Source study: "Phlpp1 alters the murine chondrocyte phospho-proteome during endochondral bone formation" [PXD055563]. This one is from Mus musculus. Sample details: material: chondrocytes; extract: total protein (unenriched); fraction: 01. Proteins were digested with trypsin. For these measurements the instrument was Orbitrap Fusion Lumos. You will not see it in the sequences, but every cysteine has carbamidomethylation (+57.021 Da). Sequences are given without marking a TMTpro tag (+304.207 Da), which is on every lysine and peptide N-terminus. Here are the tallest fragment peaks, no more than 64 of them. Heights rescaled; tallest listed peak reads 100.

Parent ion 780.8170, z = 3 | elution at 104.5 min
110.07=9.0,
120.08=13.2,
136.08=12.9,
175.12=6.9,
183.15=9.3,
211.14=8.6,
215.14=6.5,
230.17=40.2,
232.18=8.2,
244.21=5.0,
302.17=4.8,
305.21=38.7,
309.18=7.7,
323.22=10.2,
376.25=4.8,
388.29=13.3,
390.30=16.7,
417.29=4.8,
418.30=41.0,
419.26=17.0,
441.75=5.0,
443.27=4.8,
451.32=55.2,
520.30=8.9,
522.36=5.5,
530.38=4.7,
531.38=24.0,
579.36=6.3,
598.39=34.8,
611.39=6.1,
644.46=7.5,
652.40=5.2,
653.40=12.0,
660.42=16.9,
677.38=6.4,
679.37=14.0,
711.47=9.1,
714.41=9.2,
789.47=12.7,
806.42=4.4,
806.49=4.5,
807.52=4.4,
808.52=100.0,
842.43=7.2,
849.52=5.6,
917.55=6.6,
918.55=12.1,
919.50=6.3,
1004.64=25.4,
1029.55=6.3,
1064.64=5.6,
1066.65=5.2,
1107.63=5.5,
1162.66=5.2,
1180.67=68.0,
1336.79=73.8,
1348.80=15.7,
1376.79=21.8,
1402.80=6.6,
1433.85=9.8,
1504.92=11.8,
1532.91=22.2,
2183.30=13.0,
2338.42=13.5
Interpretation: LLEEKDPVPLFK
Est. probability: 99%
Also possible: n/a
Theoretical neutral mass: 2339.4286 Da
Precursor mass error: +0.2 ppm
Share of listed intensity explained: 55%
Bond coverage: 11 of 11
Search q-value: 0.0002
Protein's organism: Mus musculus
Observed mass: 2339.429 Da
Order not fixed by the main ion series: none
Assignments:
y1 451.32
y2 598.39
y3 711.47
y4 808.52
y6 1004.64
b1 418.30
b2 531.38
b3 660.42
b4 789.47
b5^2 611.39
b6 1336.79
b7 1433.85
b8 1532.91
a1 390.30
a8 1504.92
int(PL-28) 183.15
int(PL) 211.14
int(EKD) 677.38
int(EEKD) 806.42
imm F 120.08
whole tag 305.21